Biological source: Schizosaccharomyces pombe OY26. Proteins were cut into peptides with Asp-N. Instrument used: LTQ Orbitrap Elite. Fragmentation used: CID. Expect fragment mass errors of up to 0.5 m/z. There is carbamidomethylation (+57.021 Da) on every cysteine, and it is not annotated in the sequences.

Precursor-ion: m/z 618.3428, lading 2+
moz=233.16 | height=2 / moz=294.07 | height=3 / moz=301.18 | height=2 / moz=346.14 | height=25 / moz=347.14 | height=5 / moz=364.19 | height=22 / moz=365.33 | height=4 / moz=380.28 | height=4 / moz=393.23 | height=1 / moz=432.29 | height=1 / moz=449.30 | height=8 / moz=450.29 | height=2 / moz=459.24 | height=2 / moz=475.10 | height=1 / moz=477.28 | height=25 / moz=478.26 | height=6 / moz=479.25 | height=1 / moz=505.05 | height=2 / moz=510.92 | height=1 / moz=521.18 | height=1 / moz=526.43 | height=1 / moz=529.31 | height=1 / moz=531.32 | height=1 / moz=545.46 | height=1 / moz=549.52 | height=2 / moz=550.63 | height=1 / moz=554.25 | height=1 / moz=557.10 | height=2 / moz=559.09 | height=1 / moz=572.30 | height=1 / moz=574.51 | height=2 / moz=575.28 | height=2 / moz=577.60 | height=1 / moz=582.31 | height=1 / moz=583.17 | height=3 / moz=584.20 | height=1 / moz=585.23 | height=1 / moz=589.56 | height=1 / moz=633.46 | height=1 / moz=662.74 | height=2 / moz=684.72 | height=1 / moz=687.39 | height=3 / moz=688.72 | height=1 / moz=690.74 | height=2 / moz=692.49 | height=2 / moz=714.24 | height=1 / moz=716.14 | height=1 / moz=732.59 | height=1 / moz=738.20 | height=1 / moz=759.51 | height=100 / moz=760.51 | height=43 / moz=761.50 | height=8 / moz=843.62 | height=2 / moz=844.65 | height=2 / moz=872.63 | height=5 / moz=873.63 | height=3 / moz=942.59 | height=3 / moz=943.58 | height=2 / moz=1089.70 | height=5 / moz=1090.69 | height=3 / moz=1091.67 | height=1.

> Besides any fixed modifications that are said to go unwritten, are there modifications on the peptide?
No, none to report.

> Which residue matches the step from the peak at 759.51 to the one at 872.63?
Peak-to-peak difference 113.12; matches leucine or isoleucine (L/I), residue mass 113.08.

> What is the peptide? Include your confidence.
DTFIPLRVFQ (confidence 99%)

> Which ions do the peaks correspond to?
294.07 -> y2; 346.14 -> b3-18; 364.19 -> b3; 365.33 -> b3 13C; 380.28 -> y6^2; 449.30 -> a4; 459.24 -> b4-18; 477.28 -> b4; 478.26 -> b4 13C; 687.39 -> b6; 759.51 -> y6; 760.51 -> y6 13C; 843.62 -> b7; 844.65 -> b7 13C; 872.63 -> y7; 873.63 -> y7 13C; 942.59 -> b8; 943.58 -> b8 13C; 1089.70 -> b9; 1090.69 -> b9 13C